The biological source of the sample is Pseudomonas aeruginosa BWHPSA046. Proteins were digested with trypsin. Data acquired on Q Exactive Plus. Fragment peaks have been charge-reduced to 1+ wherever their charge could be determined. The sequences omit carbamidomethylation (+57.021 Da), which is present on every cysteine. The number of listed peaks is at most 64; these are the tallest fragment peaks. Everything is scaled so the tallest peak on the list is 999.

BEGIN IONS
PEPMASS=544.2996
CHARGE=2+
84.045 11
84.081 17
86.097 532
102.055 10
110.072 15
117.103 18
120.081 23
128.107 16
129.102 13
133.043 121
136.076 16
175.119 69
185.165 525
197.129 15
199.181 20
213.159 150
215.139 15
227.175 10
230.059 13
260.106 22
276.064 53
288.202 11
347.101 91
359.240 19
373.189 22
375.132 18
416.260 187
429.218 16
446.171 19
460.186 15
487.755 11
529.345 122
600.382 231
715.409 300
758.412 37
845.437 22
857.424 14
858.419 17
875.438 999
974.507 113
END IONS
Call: IVCDALGALR
ID confidence: 99%
Next best: none found
Formula: C46H82N14O14S
Calculated monoisotopic mass: 1086.5856 Da
Error: -0.8 ppm
Explained intensity: 93%
Bond coverage: 9 of 9
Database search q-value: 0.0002
From protein: Aspartate--tRNA(Asp/Asn) ligase (aspS, Q51422)
Neutral mass: 1086.585 Da
Order not shown by the fragments: none
Peak assignments: y1 +R = 175.119; y2 +L = 288.202; y3 +A = 359.240; y4 +G = 416.260; y5 +L = 529.345; y6 +A = 600.382; y7 +D = 715.409; y8 +C = 875.438; y9 +V = 974.507; y9(2+) = 487.755; b2 +IV = 213.159; b3 +C = 373.189; y8-18 = 857.424; y8-17 = 858.419; y8-18(2+) = 429.218; a2 = 185.165; int(VC) = 260.106; int(CD) = 276.064; int(CDA) = 347.101; int(VCD) = 375.132; int(VCDA) = 446.171; int(CDAL) = 460.186; imm. L/I = 86.097; imm. C(cam) = 133.043